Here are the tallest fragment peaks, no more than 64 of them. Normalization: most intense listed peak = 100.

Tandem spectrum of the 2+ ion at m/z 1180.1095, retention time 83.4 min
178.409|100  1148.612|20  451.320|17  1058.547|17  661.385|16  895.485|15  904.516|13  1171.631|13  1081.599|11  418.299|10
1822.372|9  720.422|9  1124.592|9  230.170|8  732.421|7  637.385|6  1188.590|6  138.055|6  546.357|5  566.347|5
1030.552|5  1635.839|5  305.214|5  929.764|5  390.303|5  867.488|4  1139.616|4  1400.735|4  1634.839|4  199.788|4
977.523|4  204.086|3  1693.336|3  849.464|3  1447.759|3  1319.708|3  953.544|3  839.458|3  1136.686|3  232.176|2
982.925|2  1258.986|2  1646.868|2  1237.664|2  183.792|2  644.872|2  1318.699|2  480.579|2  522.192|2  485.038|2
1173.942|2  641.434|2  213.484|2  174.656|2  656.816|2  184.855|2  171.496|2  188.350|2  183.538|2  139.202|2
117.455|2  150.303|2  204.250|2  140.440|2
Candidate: (tmtpro)-LQDAYYIFQEM(ox)ADK(tmtpro)
Match probability: 99%
Other candidates: n/a
PTMs: a TMTpro tag on the N-terminus, oxidation on M11 and a TMTpro tag on K14 | Elemental formula: C95[13C]14H165N19[15N]4O32S | Error: -0.8 ppm | Explained intensity: 42% | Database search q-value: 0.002 | Protein: Coatomer subunit epsilon (COPE, O14579) | Location: 198-211 | Organism: Homo sapiens | Order taken from the database: Q9-M11
Explained peaks: 451.320 (y1), 1058.547 (b6), 661.385 (b3), 895.485 (b5), 1171.631 (b7), 418.299 (b1), 720.422 (y4-64), 1124.592 (y7-64), 732.421 (b4), 637.385 (y3), 1188.590 (y7), 546.357 (b2), 566.347 (y2), 1030.552 (a6), 1635.839 (y11-64 13C), 305.214 (intact tag), 390.303 (a1), 867.488 (a5), 1400.735 (y9-64), 1634.839 (y11-64), 977.523 (y6-64), 849.464 (y5-64), 1319.708 (b8 13C), 1318.699 (b8)

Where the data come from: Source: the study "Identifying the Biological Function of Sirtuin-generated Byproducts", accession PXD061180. The sample was sourced from Homo sapiens. The peptides come from proteins digested with trypsin. MS2 spectra: HCD, acquired on Orbitrap Fusion Lumos.